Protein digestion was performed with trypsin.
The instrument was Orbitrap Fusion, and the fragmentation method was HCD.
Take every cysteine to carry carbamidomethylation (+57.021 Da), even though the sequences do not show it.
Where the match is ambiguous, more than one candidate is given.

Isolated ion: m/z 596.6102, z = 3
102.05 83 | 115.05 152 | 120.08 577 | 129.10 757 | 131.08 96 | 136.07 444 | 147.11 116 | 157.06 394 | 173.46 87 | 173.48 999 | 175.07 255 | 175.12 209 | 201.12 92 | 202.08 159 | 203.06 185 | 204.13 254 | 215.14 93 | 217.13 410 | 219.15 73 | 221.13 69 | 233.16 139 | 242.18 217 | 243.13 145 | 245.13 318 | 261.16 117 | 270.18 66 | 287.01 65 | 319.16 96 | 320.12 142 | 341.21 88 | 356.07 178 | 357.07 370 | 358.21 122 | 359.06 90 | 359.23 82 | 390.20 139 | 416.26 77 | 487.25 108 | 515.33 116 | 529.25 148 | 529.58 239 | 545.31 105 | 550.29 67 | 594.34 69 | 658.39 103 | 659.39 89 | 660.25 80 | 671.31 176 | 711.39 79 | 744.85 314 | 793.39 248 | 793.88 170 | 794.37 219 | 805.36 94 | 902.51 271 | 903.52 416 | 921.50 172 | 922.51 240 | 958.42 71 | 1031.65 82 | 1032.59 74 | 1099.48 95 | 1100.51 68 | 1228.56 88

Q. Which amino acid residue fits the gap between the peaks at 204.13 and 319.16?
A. Gap 115.03: aspartate (D), residue mass 115.03.

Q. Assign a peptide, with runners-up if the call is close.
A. SDPFLEFFKQDDDGK [firm, 99%]

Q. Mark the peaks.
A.
y1	147.11
y2	204.13
y3	319.16
y7	805.36
y11++	671.31
y12++	744.85
y13+++	529.25
b2	203.06
y1-H2O	129.10
y6-NH3	660.25
a2	175.07
PFL internal	358.21
FLE internal	390.20
PFLE internal	487.25
imm. E	102.05
imm. F	120.08
y13+++ 13C	529.58